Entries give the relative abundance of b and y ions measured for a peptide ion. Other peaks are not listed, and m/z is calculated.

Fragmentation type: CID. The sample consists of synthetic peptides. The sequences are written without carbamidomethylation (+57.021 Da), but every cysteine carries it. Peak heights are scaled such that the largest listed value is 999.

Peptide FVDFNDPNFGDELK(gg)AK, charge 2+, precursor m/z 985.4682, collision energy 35
- 362.171/70 <b3>
- 460.288/70 <y3>
- 509.239/50 <b4>
- 573.372/60 <y4>
- 616.817/130 <y10++>
- 623.282/50 <b5>
- 674.331/50 <y11++>
- 702.414/120 <y5>
- 731.352/40 <y12++>
- 738.309/320 <b6>
- 804.886/150 <y13++>
- 817.441/60 <y6>
- 835.362/10 <b7>
- 862.400/360 <y14++>
- 874.463/250 <y7>
- 876.897/30 <b14++>
- 911.934/20 <y15++>
- 912.415/50 <b15++>
- 949.405/80 <b8>
- 1021.531/110 <y8>
- 1096.473/70 <b9>
- 1135.574/50 <y9>
- 1153.495/10 <b10>
- 1232.627/999 <y10>
- 1268.522/60 <b11>
- 1347.654/200 <y11>
- 1397.564/30 <b12>
- 1461.697/120 <y12>
- 1510.649/30 <b13>
- 1608.765/20 <y13>
- 1723.792/20 <y14>
- 1752.786/60 <b14>
- 1823.823/20 <b15>

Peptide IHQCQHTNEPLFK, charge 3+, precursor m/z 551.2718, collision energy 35
- 251.150/538 <b2>
- 252.663/77 <y4++>
- 294.181/77 <y2>
- 379.209/77 <b3>
- 402.682/38 <b6++>
- 453.206/58 <b7++>
- 493.259/77 <y8++>
- 504.318/250 <y4>
- 510.227/38 <b8++>
- 574.749/115 <b9++>
- 623.275/58 <b10++>
- 633.361/38 <y5>
- 637.303/115 <y10++>
- 667.298/38 <b5>
- 679.817/231 <b11++>
- 701.333/999 <y11++>
- 747.404/134 <y6>
- 753.351/231 <b12++>
- 769.862/192 <y12++>
- 804.357/19 <b6>
- 848.451/173 <y7>
- 985.510/19 <y8>

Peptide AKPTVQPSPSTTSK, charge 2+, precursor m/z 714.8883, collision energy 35
- 436.240/10 <y4>
- 497.308/30 <b5>
- 615.322/999 <y12++>
- 620.325/20 <y6>
- 625.367/60 <b6>
- 679.370/30 <y13++>
- 707.357/10 <y7>
- 804.410/280 <y8>
- 809.452/10 <b8>
- 906.504/20 <b9>
- 932.468/50 <y9>
- 993.536/10 <b10>
- 1031.537/40 <y10>
- 1094.584/10 <b11>
- 1132.584/20 <y11>
- 1229.637/190 <y12>

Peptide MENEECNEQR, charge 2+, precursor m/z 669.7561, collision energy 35
- 261.090/139 <b2>
- 303.178/389 <y2>
- 375.133/28 <b3>
- 432.220/305 <y3>
- 504.176/472 <b4>
- 539.715/916 <y8++>
- 546.263/444 <y4>
- 604.236/111 <y9++>
- 633.218/583 <b5>
- 706.294/916 <y5>
- 835.336/999 <y6>
- 907.292/55 <b7>
- 964.379/166 <y7>
- 1036.335/111 <b8>
- 1078.422/860 <y8>
- 1164.393/139 <b9>
- 1207.464/83 <y9>